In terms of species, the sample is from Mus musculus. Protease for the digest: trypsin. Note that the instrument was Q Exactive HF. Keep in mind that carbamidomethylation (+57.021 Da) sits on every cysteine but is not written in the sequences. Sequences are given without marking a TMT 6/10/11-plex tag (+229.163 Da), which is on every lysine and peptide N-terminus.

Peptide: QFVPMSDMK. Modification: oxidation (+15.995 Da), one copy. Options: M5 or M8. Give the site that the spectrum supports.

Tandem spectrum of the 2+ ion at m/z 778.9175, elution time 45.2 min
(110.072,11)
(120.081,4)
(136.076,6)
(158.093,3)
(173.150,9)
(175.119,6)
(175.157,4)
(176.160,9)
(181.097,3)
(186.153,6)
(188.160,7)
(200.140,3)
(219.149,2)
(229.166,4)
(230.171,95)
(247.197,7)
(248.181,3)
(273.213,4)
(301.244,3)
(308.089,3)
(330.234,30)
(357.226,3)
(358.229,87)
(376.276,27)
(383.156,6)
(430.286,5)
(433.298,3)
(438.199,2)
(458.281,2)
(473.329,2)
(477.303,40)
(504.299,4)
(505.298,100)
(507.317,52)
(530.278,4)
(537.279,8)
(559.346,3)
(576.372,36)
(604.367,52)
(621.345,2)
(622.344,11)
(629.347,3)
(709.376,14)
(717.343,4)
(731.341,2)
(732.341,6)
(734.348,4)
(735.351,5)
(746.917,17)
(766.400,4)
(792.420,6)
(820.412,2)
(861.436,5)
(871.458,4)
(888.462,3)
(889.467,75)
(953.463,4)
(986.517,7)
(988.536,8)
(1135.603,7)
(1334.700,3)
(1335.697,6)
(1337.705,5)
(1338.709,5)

y2+ at 507.317, y3+ at 622.344 and y4+ at 709.376 can be matched with the modification on M5, but not with it on M8. Localized to M5: QFVPM[Oxidation]SDMK.

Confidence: 0.99
Fragment ions:
b2+ 505.298
tag ion 230.171
b1+ 358.229
y6-CH4SO+ 889.467
y2+ 507.317
b3+ 604.367
a2+ 477.303
a3+ 576.372
a1+ 330.234
y1+ 376.276
p-CH4SO++ 746.917
y4+ 709.376
y3+ 622.344
y7-CH4SO+ 988.536
b7-CH4SO+ 986.517
y8-CH4SO+ 1135.603
imm. F 120.081
y6+ 953.463